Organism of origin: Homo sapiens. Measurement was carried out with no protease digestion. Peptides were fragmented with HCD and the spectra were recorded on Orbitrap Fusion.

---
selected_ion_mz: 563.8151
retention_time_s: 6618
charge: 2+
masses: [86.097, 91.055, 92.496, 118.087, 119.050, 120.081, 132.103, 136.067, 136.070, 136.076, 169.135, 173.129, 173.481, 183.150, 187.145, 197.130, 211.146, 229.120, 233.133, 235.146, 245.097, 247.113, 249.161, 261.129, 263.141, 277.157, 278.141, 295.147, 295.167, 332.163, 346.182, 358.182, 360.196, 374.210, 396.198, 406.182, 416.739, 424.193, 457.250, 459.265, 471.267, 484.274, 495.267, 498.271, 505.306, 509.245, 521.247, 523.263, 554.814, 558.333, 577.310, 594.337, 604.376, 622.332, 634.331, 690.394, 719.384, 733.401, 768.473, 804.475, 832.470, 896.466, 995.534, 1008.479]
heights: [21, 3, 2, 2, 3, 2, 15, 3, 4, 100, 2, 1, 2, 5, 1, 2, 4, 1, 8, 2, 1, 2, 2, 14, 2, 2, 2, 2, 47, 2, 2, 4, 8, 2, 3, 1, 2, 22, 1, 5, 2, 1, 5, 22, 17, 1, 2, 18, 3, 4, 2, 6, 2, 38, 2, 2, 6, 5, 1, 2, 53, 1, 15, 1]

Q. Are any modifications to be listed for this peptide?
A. Yes, the peptide carries oxidation on M1.

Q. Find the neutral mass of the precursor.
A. With 1.00728 as the proton mass, (m/z − 1.00728) × 2 = 1125.616 Da.

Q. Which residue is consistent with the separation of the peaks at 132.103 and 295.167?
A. The gap equals 163.064 and corresponds to tyrosine (Y), which has a residue mass of 163.063.

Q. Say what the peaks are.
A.
| m/z | ion |
|---|---|
| 132.10 | y1 +L |
| 295.17 | y2 +Y |
| 505.31 | y4 +PI |
| 604.38 | y5 +V |
| 261.13 | b2 +M[+15.9949]L |
| 424.19 | b3 +Y |
| 523.26 | b4 +V |
| 622.33 | b5 +V |
| 719.38 | b6 +P |
| 832.47 | b7 +I |
| 995.53 | b8 +Y |
| 277.16 | y2-H2O |
| 197.13 | b2-CH4SO |
| 360.20 | b3-CH4SO |
| 406.18 | b3-H2O |
| 459.27 | b4-CH4SO |
| 558.33 | b5-CH4SO |
| 768.47 | b7-CH4SO |
| 233.13 | a2 |
| 396.20 | a3 |
| 495.27 | a4 |
| 594.34 | a5 |
| 804.48 | a7 |
| 554.81 | precursor-H2O^2 |
| 183.15 | int PI-CO |
| 211.15 | int PI |
| 235.15 | int YV-CO |
| 263.14 | int YV |
| 374.21 | int PIY |
| 86.10 | immonium L/I |
| 136.08 | immonium Y |

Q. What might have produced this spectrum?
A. M[+15.9949]LYVVPIYL, probability 99%

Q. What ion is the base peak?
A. m/z: 136.076 | Ion: immonium Y | Description: the immonium ion of tyrosine

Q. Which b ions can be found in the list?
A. b2, b3, b4, b5, b6, b7 and b8.

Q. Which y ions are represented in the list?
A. y1, y2, y4 and y5.

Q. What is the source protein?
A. Transmembrane protein 164 (TMEM164, Q5U3C3), residues 183 to 191.